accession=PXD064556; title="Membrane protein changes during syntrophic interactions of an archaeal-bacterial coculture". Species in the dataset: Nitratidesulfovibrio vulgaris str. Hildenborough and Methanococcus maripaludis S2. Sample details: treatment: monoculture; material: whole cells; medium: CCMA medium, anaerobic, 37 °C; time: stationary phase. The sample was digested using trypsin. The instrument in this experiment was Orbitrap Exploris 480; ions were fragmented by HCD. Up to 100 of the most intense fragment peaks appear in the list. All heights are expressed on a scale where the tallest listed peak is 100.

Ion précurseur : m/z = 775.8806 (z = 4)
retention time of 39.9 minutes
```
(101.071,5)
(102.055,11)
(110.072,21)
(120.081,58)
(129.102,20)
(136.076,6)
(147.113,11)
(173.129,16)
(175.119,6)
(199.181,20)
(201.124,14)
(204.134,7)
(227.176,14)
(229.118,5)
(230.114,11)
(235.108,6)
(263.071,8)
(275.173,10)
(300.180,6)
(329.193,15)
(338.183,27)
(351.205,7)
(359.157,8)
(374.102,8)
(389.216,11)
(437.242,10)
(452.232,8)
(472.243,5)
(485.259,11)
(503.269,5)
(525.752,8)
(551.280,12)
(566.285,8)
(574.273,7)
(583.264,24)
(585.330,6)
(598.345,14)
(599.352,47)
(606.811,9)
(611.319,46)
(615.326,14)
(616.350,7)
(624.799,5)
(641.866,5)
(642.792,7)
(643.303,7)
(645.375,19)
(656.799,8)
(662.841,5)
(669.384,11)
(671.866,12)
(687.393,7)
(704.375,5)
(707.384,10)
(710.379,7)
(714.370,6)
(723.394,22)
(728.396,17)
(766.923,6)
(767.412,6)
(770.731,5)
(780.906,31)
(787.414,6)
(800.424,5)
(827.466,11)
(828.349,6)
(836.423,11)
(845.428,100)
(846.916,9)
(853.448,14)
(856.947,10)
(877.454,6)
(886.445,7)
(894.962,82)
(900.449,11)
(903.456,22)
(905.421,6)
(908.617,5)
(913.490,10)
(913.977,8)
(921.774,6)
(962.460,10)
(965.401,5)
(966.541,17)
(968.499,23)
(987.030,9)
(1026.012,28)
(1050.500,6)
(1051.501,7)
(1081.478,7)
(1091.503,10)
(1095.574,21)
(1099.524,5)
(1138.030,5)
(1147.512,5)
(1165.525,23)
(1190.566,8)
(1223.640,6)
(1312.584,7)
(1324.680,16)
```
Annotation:
- y1 +K, 147.113
- y3 +GA, 275.173
- y4 +N, 389.216
- y6 +PL, 599.352
- y6^2, 300.180
- y7 +E, 728.396
- y8 +V, 827.466
- y12^2, 641.866
- y13^2 +Y, 723.394
- y14^2 +D, 780.906
- y15^2 +E, 845.428
- y16^2 +V, 894.962
- y17^2 +F, 968.499
- y18^2 +D, 1026.012
- y19^2 +M[Oxidation], 1099.524
- y24^3, 921.774
- b2 +TV, 201.124
- b3 +H, 338.183
- b6 +PPL, 645.375
- b8 +EE, 903.456
- b8^2, 452.232
- b9 +M[Oxidation], 1050.500
- b9^2, 525.752
- b10 +D, 1165.525
- b10^2, 583.264
- b11 +F, 1312.584
- b11^2, 656.799
- y1-H2O, 129.102
- y7-H2O, 710.379
- y15-H2O^2, 836.423
- y16-NH3^2, 886.445
- b10-H2O, 1147.512
- a2, 173.129
- VE internal, 229.118
- YA internal, 235.108
- M[Oxidation]D internal, 263.071
- PPLE internal, 437.242
- PPLEE internal, 566.285
- imm(E), 102.055
- imm(H), 110.072
- imm(F), 120.081
- imm(Y), 136.076
- b9 M+1, 1051.501
Best candidate: TVHPPLEEM[Oxidation]DFVEDYARDLVEPLNGAK 99%
PTMs: oxidation on M9
Elemental formula: C137H210N34O46S
Precursor error: +2.4 ppm
Intensity explained: 59%
Bond coverage: 17 of 26
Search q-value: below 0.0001
Source protein: Methyl-coenzyme M reductase subunit gamma (mcrG, Q6LWZ6)
Species: Methanococcus maripaludis
Residues the ladder does not order: T1-V2, P4-L6, A16-L19, P22-L23, G25-A26
Likely co-fragmented peptide: LITQELEIPYFGK/2 at m/z 775.93, with y2 204.134, b2 227.176, y3 351.205, b5 585.330, y5 611.319, y7 853.448, y9 1095.574, y10 1223.640, y11 1324.680